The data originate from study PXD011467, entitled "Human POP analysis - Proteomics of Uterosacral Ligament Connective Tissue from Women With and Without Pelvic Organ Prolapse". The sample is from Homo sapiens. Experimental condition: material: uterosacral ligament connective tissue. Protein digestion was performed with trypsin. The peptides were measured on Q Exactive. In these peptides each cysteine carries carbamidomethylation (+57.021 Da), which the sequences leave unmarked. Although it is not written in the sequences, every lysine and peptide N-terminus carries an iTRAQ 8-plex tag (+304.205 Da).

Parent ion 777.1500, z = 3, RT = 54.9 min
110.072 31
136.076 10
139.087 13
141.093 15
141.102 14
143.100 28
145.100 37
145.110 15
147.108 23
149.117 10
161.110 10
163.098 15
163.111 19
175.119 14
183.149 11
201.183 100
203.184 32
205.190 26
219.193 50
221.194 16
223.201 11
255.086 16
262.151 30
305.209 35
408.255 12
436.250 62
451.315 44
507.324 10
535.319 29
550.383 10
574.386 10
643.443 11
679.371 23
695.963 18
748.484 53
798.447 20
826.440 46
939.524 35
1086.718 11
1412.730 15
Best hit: MVSGFIPLKPTVK - confident, 99%
Modifications: only the fixed ones | Calculated monoisotopic mass: 2328.4371 Da | Intensity explained: 41% | Measured neutral mass: 2328.428 Da
Annotation: 436.250 -> b1, 748.484 -> y4, 826.440 -> b5, 451.315 -> y1, 305.209 -> whole tag, 939.524 -> b6, 535.319 -> b2, 679.371 -> b4, 798.447 -> a5, 695.963 -> y7^2+, 408.255 -> a1, 643.443 -> PLK internal, 550.383 -> y2, 507.324 -> a2